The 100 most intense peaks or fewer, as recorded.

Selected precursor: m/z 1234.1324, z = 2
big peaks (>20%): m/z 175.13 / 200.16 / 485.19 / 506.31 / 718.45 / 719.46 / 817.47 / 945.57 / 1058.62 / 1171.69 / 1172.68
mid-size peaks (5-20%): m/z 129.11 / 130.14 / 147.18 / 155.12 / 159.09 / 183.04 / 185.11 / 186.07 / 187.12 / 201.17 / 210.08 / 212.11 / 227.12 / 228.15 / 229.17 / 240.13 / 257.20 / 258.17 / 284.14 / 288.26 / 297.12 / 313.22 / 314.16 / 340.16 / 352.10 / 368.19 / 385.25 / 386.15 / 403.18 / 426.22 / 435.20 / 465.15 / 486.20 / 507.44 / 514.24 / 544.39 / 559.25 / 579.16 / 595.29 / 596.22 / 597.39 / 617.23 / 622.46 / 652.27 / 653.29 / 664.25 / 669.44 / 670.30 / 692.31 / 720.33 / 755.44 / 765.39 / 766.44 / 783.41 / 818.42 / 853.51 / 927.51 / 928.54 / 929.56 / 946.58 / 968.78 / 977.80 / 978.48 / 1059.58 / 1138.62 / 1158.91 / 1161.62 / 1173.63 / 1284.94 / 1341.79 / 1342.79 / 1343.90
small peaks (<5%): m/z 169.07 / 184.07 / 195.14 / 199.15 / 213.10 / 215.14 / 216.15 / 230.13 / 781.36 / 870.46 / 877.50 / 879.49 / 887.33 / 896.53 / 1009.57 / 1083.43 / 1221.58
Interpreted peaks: 718.45 [y6], 506.31 [y4], 719.46 [y6 13C], 945.57 [y8], 817.47 [y7], 1058.62 [y9], 1171.69 [y10], 175.13 [y1], 946.58 [y8 13C], 297.12 [b4-NH3], 1059.58 [y9 13C], 507.44 [y4 13C], 818.42 [y7 13C], 977.80 [y19++], 257.20 [b3], 435.20 [y3], 368.19 [b5-NH3], 385.25 [b5], 129.11 [b2], 514.24 [b6], 1341.79 [y12], 314.16 [b4], 288.26 [y2], 240.13 [b3-NH3], 928.54 [y8-NH3], 927.51 [y8-H2O]
Peptide: GAQGAEPNTGDGAGILIQVPDAFLR
Certainty: almost certain
Modified residues: none; Elemental formula: C107H171N31O36; Precursor mass error: -0.0 ppm; Residues whose order the peaks leave open: G1-A2, P7-A13, G14-I15, P20-D21

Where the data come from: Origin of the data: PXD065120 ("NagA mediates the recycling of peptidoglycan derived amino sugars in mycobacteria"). The sample derives from Mycolicibacterium smegmatis. Recorded for this sample: material: whole cells; medium: Middlebrook 7H9; time: mid-exponential phase (OD600 0.8); genotype: nagA deletion mutant. enzyme=trypsin. Run on Orbitrap Fusion. Fragment masses are of low resolution, good to about 0.5 m/z.